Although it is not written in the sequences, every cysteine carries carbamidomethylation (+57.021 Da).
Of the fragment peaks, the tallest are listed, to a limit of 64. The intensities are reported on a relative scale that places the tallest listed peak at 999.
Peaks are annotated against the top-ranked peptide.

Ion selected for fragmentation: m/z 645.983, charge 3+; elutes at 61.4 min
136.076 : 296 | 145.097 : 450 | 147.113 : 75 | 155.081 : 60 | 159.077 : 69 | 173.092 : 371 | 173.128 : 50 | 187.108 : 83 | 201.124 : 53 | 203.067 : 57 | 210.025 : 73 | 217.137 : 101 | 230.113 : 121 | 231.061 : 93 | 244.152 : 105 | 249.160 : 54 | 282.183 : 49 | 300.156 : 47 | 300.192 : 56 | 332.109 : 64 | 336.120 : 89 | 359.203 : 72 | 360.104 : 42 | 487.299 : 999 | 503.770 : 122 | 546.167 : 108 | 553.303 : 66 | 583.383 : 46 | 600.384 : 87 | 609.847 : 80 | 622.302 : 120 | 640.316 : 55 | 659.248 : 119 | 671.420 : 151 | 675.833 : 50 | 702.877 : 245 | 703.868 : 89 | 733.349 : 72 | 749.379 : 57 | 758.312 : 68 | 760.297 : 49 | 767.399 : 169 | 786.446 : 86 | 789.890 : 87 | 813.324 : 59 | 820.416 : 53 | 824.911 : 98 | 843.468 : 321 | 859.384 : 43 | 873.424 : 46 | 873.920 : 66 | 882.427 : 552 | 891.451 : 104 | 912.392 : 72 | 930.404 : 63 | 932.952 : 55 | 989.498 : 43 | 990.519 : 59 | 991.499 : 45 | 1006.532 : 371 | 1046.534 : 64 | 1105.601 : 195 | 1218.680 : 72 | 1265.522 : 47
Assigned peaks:
imm. Y: 136.076
a2: 145.097
y1: 147.113
b2-H2O: 155.081
b2: 173.092
N(+0.98)D-CO internal: 203.067
N(+0.98)D internal: 231.061
y4++: 244.152
AIP internal: 282.183
GEI internal: 300.156
TN(+0.98)D internal: 332.109
YGD internal: 336.120
N(+0.98)DE internal: 360.104
y4: 487.299
y9++: 503.770
y10++: 553.303
y5: 600.384
y11++: 609.847
y17+++: 622.302
y6: 671.420
y13++: 702.877
y14++: 767.399
y7: 786.446
b8-H2O: 813.324
y15++: 824.911
y8: 843.468
y16-H2O++: 873.424
y16-NH3++: 873.920
y16++: 882.427
b9-H2O: 912.392
b9: 930.404
y17++: 932.952
y9-NH3: 989.498
y9: 1006.532
y10: 1105.601
y11: 1218.680
b12: 1265.522
Best match: ATN(+0.98)DEGEIVYGDAIPSRK, 99%
Mods: deamidation on N3 | Chemical formula: C82H130N22O32 | Theoretical neutral mass: 1934.9222 Da | Bonds covered: 14 of 17 | Protein match: Uncharacterized protein (WBGene00113968, A0A2A6BKQ8) | Protein positions: 171-188 | Measured neutral mass: 1934.927 Da | Order not fixed by the main ion series: G6-E7, P15-R17

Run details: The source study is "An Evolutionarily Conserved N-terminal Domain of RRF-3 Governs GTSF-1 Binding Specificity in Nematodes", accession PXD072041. Species listed for the study: Caenorhabditis briggsae and Pristionchus pacificus. Sample details: material: whole animals (gravid adults); genotype: wild type; treatment: IgG control (rabbit IgG); time: adult; extract: immunoprecipitation. The digest was prepared with trypsin. Note that the data were acquired on Q Exactive Plus with HCD fragmentation.